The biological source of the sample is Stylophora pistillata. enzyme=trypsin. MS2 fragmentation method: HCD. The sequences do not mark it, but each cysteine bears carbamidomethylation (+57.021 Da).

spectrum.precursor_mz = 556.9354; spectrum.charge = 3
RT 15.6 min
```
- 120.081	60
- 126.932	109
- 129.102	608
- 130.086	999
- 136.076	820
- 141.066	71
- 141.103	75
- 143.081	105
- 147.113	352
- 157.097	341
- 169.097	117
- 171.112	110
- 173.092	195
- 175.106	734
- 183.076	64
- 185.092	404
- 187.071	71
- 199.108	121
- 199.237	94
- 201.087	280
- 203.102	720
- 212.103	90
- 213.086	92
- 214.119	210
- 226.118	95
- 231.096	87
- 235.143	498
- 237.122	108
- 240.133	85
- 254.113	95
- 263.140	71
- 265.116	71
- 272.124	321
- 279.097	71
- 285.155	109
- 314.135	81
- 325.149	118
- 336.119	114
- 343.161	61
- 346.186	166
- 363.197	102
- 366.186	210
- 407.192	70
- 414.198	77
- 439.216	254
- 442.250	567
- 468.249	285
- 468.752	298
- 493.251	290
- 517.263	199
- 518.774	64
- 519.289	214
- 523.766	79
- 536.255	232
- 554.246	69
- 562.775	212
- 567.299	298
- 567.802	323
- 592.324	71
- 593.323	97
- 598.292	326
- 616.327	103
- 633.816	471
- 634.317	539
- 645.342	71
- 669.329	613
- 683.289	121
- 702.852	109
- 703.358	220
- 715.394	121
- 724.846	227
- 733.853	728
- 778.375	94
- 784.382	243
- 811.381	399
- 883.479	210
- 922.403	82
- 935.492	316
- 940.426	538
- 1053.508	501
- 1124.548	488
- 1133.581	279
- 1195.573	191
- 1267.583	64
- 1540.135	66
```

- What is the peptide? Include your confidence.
  TTEAAAAIEKEDYEK
Certainty: confident

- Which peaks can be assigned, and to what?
  129.102: y1-H2O
130.086: y1-NH3
136.076: immonium Y
143.081: internal AA
147.113: y1
173.092: internal EA-CO
175.106: a2
183.076: internal EA-H2O
185.092: b2-H2O
201.087: internal EA
203.102: b2
213.086: internal TE-H2O
214.119: internal AAA
231.096: internal TE
254.113: internal EAA-H2O
272.124: internal EAA
279.097: internal DY
285.155: internal AAAA
314.135: b3-H2O
343.161: internal EAAA
439.216: y3
554.246: y4
562.775: y9++
598.292: y10++
633.816: y11++
634.317: y11++ 13C
669.329: y12++
683.289: y5
724.846: y13-H2O++
733.853: y13++
784.382: y14++
811.381: y6
922.403: y7-H2O
940.426: y7
1053.508: y8
1124.548: y9
1195.573: y10

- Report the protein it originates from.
  Galactokinase (GALK1, A0A2B4SUG3), residues 282 to 296.

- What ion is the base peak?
  m/z 130.086 is y1-NH3: the last residue (K), charge 1+ after loss of ammonia.

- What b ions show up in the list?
  b2.